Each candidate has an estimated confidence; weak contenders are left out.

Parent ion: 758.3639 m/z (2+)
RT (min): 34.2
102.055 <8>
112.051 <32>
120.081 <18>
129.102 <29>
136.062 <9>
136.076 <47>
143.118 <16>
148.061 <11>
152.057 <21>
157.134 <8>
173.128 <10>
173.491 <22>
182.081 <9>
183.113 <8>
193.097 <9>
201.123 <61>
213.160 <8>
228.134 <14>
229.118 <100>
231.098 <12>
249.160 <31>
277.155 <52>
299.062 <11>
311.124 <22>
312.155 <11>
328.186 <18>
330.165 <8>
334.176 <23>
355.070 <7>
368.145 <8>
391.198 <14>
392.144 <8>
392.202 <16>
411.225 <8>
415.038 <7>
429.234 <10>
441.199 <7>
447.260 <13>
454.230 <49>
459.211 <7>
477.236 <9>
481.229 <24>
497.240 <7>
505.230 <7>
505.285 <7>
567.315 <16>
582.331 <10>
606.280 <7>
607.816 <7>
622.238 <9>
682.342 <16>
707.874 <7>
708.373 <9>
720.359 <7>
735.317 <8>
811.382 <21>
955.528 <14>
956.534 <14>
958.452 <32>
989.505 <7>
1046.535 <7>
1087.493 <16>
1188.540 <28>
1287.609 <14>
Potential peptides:
1. VEVTEFEDIKSGY, high
Mods: none
Neutral mass: 1514.713 Da
Peptide ends: one end was not made by the enzyme
Order not fixed by the main ion series: V1-E2, K10-G12
Fragment matches:
102.055 <8> immonium E
112.051 <32> unassigned
120.081 <18> immonium F
129.102 <29> unassigned
136.062 <9> unassigned
136.076 <47> immonium Y
143.118 <16> unassigned
148.061 <11> unassigned
152.057 <21> unassigned
157.134 <8> unassigned
173.128 <10> unassigned
173.491 <22> unassigned
182.081 <9> y1
183.113 <8> unassigned
193.097 <9> unassigned
201.123 <61> a2
213.160 <8> unassigned
228.134 <14> unassigned
229.118 <100> b2
231.098 <12> internal TE
249.160 <31> unassigned
277.155 <52> unassigned
299.062 <11> unassigned
311.124 <22> unassigned
312.155 <11> internal EVT-H2O
328.186 <18> b3
330.165 <8> internal EVT
334.176 <23> unassigned
355.070 <7> unassigned
368.145 <8> unassigned
391.198 <14> unassigned
392.144 <8> internal FED
392.202 <16> unassigned
411.225 <8> b4-H2O
415.038 <7> unassigned
429.234 <10> b4
441.199 <7> unassigned
447.260 <13> unassigned
454.230 <49> y4
459.211 <7> internal EVTE
477.236 <9> internal VTEF
481.229 <24> unassigned
497.240 <7> unassigned
505.230 <7> internal FEDI
505.285 <7> unassigned
567.315 <16> y5
582.331 <10> unassigned
606.280 <7> unassigned
607.816 <7> unassigned
622.238 <9> unassigned
682.342 <16> y6
707.874 <7> unassigned
708.373 <9> unassigned
720.359 <7> unassigned
735.317 <8> unassigned
811.382 <21> y7
955.528 <14> unassigned
956.534 <14> unassigned
958.452 <32> y8
989.505 <7> unassigned
1046.535 <7> unassigned
1087.493 <16> y9
1188.540 <28> y10
1287.609 <14> y11

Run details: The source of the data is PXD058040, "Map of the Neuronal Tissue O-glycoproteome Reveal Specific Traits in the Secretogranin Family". Taxonomy: Homo sapiens. Sample conditions: strain: SH-SY5Y; material: conditioned culture medium (secretome); genotype: wild type; medium: serum-free RPMI. The proteins were cleaved with trypsin. Which instrument and fragmentation? Orbitrap Fusion and HCD.